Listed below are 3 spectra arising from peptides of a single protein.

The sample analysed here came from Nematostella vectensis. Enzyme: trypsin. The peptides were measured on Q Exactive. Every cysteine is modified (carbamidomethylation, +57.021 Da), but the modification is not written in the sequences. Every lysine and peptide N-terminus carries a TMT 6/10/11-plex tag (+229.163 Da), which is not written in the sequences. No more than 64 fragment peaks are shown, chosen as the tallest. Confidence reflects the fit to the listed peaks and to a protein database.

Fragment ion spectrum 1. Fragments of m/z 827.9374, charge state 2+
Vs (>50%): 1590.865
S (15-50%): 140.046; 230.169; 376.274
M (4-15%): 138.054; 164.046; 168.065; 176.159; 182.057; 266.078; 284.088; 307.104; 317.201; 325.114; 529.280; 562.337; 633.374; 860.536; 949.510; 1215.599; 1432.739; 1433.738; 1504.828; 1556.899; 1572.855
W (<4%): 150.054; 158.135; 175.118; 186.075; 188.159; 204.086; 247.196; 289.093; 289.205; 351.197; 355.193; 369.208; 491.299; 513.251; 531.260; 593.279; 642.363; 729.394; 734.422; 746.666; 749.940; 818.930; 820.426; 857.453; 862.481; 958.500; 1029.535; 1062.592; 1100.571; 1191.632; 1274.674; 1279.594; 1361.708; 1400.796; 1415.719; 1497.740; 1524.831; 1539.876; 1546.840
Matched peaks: 376.274 [y1], 491.299 [y2], 562.337 [y3], 633.374 [y4], 734.422 [y5], 862.481 [y6], 949.510 [y7], 1062.592 [y8], 1191.632 [y9], 317.201 [b1], 593.279 [b3], 1279.594 [b10], 1274.674 [y10-CH4SO], 529.280 [b3-CH4SO], 642.363 [b4-CH4SO], 729.394 [b5-CH4SO], 857.453 [b6-CH4SO], 958.500 [b7-CH4SO], 1029.535 [b8-CH4SO], 1100.571 [b9-CH4SO], 1215.599 [b10-CH4SO], 289.205 [a1], 818.930 [prec-H2O^2], 230.169 [intact tag]
Top hit: SM[Oxidation]ELSQTAADK [0.99]

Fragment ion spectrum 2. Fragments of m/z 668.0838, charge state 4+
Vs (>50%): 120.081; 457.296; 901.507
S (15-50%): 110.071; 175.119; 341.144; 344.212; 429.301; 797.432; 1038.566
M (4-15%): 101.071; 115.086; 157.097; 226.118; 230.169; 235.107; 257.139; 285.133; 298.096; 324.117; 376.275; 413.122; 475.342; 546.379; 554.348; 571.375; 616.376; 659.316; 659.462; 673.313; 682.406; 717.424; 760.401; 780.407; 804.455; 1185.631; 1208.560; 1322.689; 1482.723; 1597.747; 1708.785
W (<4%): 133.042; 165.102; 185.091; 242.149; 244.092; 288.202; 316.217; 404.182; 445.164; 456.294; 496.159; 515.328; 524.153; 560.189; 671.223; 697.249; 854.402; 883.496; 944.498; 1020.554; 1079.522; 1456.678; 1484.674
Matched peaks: 175.119 [y1], 288.202 [y2], 515.328 [y4], 616.376 [y5], 717.424 [y6], 804.455 [y7], 901.507 [y8], 1038.566 [y9], 1185.631 [y10], 1322.689 [y11], 1482.723 [y12], 1597.747 [y13], 344.212 [b1], 457.296 [b2], 554.348 [b3], 682.406 [b4], 797.432 [b5], 944.498 [b6], 1484.674 [b10], 883.496 [y8-H2O], 1020.554 [y9-H2O], 1708.785 [y14-NH3], 854.402 [y14-H2O^2], 780.407 [b5-NH3], 316.217 [a1], 429.301 [a2], 1456.678 [a10], 157.097 [internal-PS-CO], 185.091 [internal-PS], 226.118 [internal-PQ], 244.092 [internal-QD], 257.139 [internal-HF-CO], 285.133 [internal-HF], 298.096 [internal-CH], 341.144 [internal-PQD], 413.122 [internal-DCH], 445.164 [internal-CHF], 560.189 [internal-DCHF], 101.071 [imm(Q)], 110.071 [imm(H)], 120.081 [imm(F)], 133.042 [imm(C(cam))], 230.169 [intact tag]
Top hit: NLPQDFQDCHFHPSTTNILR [0.99]

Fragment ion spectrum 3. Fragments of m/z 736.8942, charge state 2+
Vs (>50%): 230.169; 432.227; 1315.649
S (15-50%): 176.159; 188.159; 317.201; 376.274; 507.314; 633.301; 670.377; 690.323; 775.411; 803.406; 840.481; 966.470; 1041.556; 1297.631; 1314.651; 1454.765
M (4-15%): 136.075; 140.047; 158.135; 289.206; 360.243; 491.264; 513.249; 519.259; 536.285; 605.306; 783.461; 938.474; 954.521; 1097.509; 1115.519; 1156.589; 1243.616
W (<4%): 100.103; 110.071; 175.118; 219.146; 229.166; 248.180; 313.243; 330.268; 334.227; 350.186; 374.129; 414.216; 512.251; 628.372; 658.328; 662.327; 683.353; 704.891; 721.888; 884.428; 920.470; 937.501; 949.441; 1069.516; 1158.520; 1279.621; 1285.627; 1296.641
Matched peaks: 376.274 [y1], 507.314 [y2], 670.377 [y3], 783.461 [y4], 840.481 [y5], 954.521 [y6], 1041.556 [y7], 1156.589 [y8], 317.201 [b1], 432.227 [b2], 519.259 [b3], 633.301 [b4], 690.323 [b5], 803.406 [b6], 966.470 [b7], 1097.509 [b8], 937.501 [y6-NH3], 414.216 [b2-H2O], 949.441 [b7-NH3], 289.206 [a1], 491.264 [a3], 605.306 [a4], 662.327 [a5], 775.411 [a6], 938.474 [a7], 1069.516 [a8], 374.129 [internal-DSNG], 136.075 [imm(Y)], 230.169 [intact tag]
Top hit: SDSNGIYMK [0.99]

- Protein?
  Uncharacterized protein (NEMVEDRAFT_v1g211581, A7SFR8).

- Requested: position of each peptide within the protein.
  SMELSQTAADK (246-256), SDSNGIYMK (423-431), NLPQDFQDCHFHPSTTNILR (558-577).

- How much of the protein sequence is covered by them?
  6%, that is 40 of 661 residues.